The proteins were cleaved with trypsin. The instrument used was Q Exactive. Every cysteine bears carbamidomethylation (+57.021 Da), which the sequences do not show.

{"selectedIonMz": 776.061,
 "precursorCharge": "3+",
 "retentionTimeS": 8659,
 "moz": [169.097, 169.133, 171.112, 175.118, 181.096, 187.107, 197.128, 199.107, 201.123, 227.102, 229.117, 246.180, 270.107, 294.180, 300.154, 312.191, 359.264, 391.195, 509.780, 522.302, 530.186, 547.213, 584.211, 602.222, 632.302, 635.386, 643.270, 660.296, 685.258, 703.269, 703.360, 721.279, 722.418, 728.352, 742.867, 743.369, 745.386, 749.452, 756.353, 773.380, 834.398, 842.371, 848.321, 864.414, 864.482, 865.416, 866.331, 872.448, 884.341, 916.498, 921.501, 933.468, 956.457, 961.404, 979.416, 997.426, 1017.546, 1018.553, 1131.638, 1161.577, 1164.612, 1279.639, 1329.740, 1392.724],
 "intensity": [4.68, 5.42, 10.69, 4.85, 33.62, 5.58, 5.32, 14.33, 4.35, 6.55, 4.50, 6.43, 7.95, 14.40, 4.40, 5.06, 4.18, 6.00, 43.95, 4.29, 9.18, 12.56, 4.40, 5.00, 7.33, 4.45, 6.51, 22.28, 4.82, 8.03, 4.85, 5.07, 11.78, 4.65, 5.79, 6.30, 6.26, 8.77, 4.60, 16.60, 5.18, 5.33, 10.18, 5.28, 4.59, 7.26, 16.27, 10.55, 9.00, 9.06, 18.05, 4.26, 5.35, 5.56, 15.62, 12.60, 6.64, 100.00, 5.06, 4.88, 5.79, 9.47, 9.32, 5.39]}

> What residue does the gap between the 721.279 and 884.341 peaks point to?
The spacing comes out at 163.062. That corresponds to tyrosine (Y), residue mass 163.063.

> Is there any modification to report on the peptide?
No.

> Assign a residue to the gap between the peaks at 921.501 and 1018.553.
Here the gap is 97.052, a match for proline (P) with its residue mass of 97.053.

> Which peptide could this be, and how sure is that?
DGTCSVTYLPTLPGDYNILVK (secure, 99%)

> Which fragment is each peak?
246.180 [y2], 359.264 [y3], 749.452 [y6], 864.482 [y7], 921.501 [y8], 1018.553 [y9], 509.780 [y9²⁺], 1131.638 [y10], 1329.740 [y12], 721.279 [b7], 884.341 [b8], 997.426 [b9], 602.222 [b6-H2O], 703.269 [b7-H2O], 866.331 [b8-H2O], 979.416 [b9-H2O], 169.097 [int. SV-H2O], 171.112 [int. PT-CO], 181.096 [int. PT-H2O], 187.107 [int. SV], 199.107 [int. PT], 201.123 [int. VT], 270.107 [int. PGD], 294.180 [int. LPT-H2O], 312.191 [int. LPT], 391.195 [int. YNI], 547.213 [int. PGDYN], 660.296 [int. PGDYNI]

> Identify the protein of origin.
Filamin B (FLNB, A0A671XTP3), residues 1858 to 1878.

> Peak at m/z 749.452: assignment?
m/z 749.452 is due to y6, that is, the last 6 residues (YNILVK), charge 1+.